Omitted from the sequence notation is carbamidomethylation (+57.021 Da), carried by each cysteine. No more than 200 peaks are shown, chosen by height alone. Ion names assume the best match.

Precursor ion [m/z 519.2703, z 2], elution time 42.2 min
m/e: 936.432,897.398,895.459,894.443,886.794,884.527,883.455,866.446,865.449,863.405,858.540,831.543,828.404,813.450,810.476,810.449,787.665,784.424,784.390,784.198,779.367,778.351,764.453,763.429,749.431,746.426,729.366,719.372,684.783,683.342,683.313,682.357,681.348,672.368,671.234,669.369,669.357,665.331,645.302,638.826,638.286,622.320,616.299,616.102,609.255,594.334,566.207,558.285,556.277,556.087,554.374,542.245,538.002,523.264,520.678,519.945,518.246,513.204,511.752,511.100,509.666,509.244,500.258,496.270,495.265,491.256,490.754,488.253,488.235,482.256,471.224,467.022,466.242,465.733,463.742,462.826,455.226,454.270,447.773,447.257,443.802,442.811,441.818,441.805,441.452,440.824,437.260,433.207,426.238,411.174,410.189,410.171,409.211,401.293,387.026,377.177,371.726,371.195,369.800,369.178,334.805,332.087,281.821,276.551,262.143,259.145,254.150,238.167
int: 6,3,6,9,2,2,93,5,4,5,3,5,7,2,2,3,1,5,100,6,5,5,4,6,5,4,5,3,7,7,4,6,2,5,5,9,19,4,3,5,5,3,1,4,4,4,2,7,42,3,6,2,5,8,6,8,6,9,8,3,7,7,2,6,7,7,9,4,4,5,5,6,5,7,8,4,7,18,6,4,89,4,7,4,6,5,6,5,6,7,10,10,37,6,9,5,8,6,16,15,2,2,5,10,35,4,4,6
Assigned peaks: 262.143 (y2 +DK) | 409.211 (y3 +F) | 556.277 (y4 +F) | 669.357 (y5 +I) | 784.390 (y6 +D) | 883.455 (y7 +V) | 490.754 (y8^2 +P) | 254.150 (b3 +GPV) | 369.178 (b4 +D) | 482.256 (b5 +I) | 865.449 (y7-H2O) | 866.446 (y7-NH3) | 454.270 (a5) | 410.171 (internal-FFD) | 719.372 (internal-PVDIFF) | 491.256 (y8^2 iso1)
Top hit: GPVDIFFDK
Certainty: very high, 99%
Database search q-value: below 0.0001
From protein: Glycine--tRNA ligase beta subunit (glyS, Q57EW1)
Protein positions: 733-741
Protein's organism: Brucella abortus

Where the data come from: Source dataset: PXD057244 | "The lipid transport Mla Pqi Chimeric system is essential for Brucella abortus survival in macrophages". Sample organism: Brucella abortus. Sample details: material: cell lysate; extract: Strep-tag affinity pull-down of MpcA (MagStrep XT beads). The protein sample was treated with trypsin for digestion. MS instrument: timsTOF Pro.